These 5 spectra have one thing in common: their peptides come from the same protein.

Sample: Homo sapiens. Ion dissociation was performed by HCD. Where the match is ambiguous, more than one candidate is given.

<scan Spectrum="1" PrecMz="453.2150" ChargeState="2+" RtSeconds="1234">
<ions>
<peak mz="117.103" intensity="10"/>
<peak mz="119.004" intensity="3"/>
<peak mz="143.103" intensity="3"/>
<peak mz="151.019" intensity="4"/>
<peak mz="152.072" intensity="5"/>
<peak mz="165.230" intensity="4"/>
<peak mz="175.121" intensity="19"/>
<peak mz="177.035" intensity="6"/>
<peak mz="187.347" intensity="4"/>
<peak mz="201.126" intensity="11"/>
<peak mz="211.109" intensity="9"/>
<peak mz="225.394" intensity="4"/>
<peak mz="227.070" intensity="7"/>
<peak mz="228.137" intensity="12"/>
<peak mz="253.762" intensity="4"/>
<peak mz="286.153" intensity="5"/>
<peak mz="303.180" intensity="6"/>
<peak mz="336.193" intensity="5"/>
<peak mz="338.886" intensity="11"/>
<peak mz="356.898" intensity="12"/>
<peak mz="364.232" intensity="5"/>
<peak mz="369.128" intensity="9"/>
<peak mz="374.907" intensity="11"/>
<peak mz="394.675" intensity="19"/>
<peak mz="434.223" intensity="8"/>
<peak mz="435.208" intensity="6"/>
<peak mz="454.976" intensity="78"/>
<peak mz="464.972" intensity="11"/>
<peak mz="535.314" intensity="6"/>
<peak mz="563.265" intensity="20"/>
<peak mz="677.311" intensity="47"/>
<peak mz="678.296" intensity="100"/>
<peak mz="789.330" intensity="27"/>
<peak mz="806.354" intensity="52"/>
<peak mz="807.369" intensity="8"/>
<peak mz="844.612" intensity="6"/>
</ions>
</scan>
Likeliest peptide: VQDQ(+0.98)MQR
Reliability: high, 98%
Interpreted peaks: 175.121 is y1, 211.109 is b2-NH3, 228.137 is b2, 286.153 is y2-NH3, 303.180 is y2, 394.675 is y6-H2O++, 434.223 is y3, 563.265 is y4, 678.296 is y5, 789.330 is y6-NH3, 806.354 is y6

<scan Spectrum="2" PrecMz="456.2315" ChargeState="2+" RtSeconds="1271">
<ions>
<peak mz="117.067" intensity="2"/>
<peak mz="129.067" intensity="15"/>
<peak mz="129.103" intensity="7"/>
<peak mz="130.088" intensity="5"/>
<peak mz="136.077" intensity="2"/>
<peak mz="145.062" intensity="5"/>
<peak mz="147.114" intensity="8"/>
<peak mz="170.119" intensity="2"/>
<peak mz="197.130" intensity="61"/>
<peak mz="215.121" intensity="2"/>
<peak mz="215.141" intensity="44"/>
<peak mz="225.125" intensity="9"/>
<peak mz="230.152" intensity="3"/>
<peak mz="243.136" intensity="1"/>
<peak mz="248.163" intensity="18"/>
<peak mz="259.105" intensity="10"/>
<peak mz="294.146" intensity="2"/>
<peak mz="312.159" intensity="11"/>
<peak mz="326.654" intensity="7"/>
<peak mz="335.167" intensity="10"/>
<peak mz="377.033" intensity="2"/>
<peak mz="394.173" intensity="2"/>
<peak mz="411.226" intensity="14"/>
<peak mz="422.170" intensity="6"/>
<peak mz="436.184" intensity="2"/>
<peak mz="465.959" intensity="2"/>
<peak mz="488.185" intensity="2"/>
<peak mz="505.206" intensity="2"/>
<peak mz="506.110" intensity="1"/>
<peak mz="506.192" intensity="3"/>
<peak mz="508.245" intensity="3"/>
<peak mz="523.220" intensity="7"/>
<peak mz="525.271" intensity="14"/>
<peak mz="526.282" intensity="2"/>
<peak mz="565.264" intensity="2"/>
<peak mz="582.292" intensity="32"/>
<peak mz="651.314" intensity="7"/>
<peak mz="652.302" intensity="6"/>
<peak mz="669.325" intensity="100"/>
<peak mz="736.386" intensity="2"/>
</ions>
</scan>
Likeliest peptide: EISGNYTK
Reliability: high, 99%
Interpreted peaks: 117.067 is internal SG-CO, 129.103 is y1-H2O, 130.088 is y1-NH3, 136.077 is imm Y, 145.062 is internal SG, 147.114 is y1, 215.141 is a2, 225.125 is b2-H2O, 230.152 is y2-H2O, 243.136 is b2, 248.163 is y2, 259.105 is internal SGN, 312.159 is b3-H2O, 326.654 is y6-NH3++, 335.167 is y6++, 411.226 is y3, 422.170 is internal SGNY, 436.184 is internal GNYT, 508.245 is y4-NH3, 525.271 is y4, 565.264 is y5-NH3, 582.292 is y5, 651.314 is y6-H2O, 652.302 is y6-NH3, 669.325 is y6

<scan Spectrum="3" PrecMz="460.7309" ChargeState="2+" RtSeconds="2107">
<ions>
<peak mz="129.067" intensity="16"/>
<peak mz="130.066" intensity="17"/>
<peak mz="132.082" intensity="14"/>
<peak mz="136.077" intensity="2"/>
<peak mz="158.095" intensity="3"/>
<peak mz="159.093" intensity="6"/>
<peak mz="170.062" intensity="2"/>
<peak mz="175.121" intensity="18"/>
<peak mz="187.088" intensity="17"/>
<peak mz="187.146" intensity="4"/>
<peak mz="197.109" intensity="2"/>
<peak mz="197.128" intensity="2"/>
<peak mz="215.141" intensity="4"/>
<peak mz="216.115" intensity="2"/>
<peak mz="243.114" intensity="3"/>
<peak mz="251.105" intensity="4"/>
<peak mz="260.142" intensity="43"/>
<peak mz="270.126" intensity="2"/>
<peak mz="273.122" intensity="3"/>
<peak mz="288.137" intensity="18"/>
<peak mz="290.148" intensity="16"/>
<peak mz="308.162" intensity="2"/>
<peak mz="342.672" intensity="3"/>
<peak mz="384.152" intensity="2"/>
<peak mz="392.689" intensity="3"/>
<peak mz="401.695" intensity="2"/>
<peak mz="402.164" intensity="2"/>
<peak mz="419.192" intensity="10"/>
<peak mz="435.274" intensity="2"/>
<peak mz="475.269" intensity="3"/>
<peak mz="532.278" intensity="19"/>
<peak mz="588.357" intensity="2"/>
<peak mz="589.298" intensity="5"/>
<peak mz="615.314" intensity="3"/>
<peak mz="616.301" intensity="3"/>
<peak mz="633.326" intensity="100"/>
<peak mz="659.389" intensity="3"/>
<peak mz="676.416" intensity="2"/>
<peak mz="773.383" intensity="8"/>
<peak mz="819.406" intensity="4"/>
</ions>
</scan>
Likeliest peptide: TWTLEDR
Reliability: high, 99%
Interpreted peaks: 158.095 is y1-NH3, 159.093 is imm W, 175.121 is y1, 187.146 is internal TL-CO, 197.128 is internal TL-H2O, 215.141 is internal TL, 260.142 is a2, 270.126 is b2-H2O, 273.122 is y2-NH3, 288.137 is b2, 290.148 is y2, 308.162 is y5-H2O++, 401.695 is y6-NH3++, 402.164 is y3-NH3, 419.192 is y3, 532.278 is y4, 615.314 is y5-H2O, 616.301 is y5-NH3, 633.326 is y5, 819.406 is y6

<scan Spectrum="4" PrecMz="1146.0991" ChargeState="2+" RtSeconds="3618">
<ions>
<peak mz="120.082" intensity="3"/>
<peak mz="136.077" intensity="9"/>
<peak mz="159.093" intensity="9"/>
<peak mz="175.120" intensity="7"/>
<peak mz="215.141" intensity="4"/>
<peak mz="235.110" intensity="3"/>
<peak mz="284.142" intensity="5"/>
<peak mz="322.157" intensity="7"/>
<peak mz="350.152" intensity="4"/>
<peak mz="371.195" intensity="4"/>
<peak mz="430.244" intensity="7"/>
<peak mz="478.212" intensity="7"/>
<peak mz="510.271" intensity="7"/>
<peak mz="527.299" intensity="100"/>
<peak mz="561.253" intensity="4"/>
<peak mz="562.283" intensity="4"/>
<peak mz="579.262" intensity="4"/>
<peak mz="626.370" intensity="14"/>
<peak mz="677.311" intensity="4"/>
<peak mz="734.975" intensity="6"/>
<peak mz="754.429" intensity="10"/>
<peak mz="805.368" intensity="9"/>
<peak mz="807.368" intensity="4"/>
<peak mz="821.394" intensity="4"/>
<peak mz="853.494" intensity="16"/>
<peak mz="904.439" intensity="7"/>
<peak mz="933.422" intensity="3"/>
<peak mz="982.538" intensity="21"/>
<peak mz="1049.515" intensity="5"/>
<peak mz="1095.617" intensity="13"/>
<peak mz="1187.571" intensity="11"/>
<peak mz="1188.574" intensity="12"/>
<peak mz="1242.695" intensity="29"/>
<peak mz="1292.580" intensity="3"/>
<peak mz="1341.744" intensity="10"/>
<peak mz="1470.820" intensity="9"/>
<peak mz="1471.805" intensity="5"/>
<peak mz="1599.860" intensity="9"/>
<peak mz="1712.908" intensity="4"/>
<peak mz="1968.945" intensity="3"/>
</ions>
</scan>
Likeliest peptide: WYQTLEEVFIEVQVPPGTR
Reliability: high, 99%
Interpreted peaks: 120.082 is imm F, 136.077 is imm Y, 159.093 is imm W, 175.120 is y1, 215.141 is internal TL, 322.157 is a2, 350.152 is b2, 430.244 is y4, 478.212 is b3, 510.271 is y5-NH3, 527.299 is y5, 561.253 is b4-H2O, 579.262 is b4, 626.370 is y6, 754.429 is y7, 821.394 is b6, 853.494 is y8, 982.538 is y9, 1049.515 is b8, 1095.617 is y10, 1242.695 is y11, 1470.820 is y13, 1599.860 is y14

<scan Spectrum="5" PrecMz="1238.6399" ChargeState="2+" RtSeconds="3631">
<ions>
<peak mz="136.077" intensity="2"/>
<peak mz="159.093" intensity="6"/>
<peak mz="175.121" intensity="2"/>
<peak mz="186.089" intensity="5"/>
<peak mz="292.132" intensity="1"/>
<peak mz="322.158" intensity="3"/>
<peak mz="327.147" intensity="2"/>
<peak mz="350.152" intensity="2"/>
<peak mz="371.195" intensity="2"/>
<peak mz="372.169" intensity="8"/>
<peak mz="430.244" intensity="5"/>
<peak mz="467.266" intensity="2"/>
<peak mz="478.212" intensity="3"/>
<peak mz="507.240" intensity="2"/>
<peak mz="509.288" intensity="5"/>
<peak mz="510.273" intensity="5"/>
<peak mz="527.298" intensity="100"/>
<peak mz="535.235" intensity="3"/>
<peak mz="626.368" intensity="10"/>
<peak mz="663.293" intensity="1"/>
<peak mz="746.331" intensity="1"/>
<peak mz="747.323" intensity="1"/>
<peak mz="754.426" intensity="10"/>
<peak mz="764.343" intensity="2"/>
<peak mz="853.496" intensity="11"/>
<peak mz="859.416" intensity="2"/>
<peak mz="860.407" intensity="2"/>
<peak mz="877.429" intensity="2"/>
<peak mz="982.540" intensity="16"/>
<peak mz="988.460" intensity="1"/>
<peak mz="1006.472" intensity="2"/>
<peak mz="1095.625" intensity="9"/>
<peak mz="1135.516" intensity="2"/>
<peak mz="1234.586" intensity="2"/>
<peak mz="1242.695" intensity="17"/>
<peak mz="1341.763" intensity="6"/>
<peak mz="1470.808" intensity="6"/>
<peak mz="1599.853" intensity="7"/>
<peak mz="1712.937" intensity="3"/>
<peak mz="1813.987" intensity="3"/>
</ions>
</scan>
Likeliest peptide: GQWYQTLEEVFIEVQVPPGTR
Reliability: high, 99%
Interpreted peaks: 136.077 is imm Y, 159.093 is imm W, 175.121 is y1, 186.089 is b2, 292.132 is internal YQ, 322.158 is internal WY-CO, 350.152 is internal WY, 372.169 is b3, 430.244 is y4, 478.212 is internal QWY, 507.240 is a4, 509.288 is y5-H2O, 510.273 is y5-NH3, 527.298 is y5, 535.235 is b4, 626.368 is y6, 663.293 is b5, 746.331 is b6-H2O, 747.323 is b6-NH3, 754.426 is y7, 764.343 is b6, 853.496 is y8, 859.416 is b7-H2O, 860.407 is b7-NH3, 877.429 is b7, 982.540 is y9, 988.460 is b8-H2O, 1006.472 is b8, 1095.625 is y10, 1135.516 is b9, 1234.586 is b10, 1242.695 is y11, 1341.763 is y12, 1470.808 is y13, 1599.853 is y14, 1712.937 is y15, 1813.987 is y16

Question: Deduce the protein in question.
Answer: NudC domain-containing protein 2 (NUDCD2, Q8WVJ2).

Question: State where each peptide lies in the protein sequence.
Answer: GQWYQTLEEVFIEVQVPPGTR (19-39), WYQTLEEVFIEVQVPPGTR (21-39), TWTLEDR (76-82), VQDQMQR (114-120), EISGNYTK (140-147).

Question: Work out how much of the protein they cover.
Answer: 43 of 157 residues; coverage 27%.